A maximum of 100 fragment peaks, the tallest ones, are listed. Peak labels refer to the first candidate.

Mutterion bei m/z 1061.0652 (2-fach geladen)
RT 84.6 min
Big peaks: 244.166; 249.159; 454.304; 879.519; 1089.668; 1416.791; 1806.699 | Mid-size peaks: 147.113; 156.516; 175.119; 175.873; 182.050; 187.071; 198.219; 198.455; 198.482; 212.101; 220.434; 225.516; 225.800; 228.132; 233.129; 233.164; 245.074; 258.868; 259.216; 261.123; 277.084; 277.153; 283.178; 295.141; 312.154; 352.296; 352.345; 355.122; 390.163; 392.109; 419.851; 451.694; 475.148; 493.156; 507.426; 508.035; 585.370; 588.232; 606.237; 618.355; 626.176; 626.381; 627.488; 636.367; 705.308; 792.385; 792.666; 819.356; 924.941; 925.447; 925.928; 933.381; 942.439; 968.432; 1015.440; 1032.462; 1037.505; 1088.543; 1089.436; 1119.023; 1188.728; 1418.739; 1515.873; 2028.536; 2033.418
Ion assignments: y1 +K at 147.113, y2 +P at 244.166, y4 +PL at 454.304, y8 at 879.519, y10 +PL at 1089.668, y11 +V at 1188.728, y13 +NN at 1416.791, y14 +V at 1515.873, b2 +M(ox)E at 277.084, b3 +D at 392.109, b4 +T at 493.156, b5 +L at 606.237, b6 +V at 705.308, b7 +N at 819.356, b8 +N at 933.381, b9 +V at 1032.462, b4-H2O at 475.148, b5-H2O at 588.232, b9-NH3 at 1015.440, int PN at 212.101, int ED at 245.074, int PLPNTL at 636.367
Suggested sequence: M(ox)EDTLVNNVPLPNTLPLPK (confident, 99%)
Mass error: -1.4 ppm
Share of listed intensity explained: 49%
Bond coverage: 12 of 18

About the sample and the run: The sample was prepared from Homo sapiens. Conditions of this sample: strain: HEK293; material: cell lysate; extract: GFP-Trap affinity pull-down. The proteins underwent trypsin digestion. Spectra were acquired by HCD fragmentation; the instrument was Q Exactive HF-X.